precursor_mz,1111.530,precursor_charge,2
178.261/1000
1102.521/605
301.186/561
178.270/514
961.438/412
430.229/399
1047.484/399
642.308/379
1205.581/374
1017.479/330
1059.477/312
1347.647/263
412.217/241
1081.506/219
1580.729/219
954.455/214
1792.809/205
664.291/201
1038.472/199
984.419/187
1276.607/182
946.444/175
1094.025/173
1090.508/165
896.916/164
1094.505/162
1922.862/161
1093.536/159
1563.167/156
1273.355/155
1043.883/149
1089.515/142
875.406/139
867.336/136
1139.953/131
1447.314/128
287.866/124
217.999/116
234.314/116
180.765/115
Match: KGEGTTATEAAPATGSKPDEPGK with a sodium ion in place of a proton (+21.982 Da); the site is not settled
Probability correct: 40%
Observed mass: 2221.045 Da
Fragment ions:
y3: 301.19
y4-H2O: 412.22
y4: 430.23
y6: 664.29
b9: 875.41
b19^2: 896.92
b10: 946.44
y20^2: 954.46
b20^2: 961.44
b11: 1017.48
b22^2: 1038.47
y22^2: 1047.48
y11-H2O: 1090.51
p-H2O^2: 1102.52
y12: 1205.58
y13: 1276.61
y14: 1347.65
b19: 1792.81

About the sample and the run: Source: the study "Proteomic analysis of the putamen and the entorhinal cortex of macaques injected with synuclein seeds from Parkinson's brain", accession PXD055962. Conditions of this sample: organism: Papio (baboon). Protein cleavage by trypsin. Fragmentation: HCD; instrument: Orbitrap Fusion Lumos.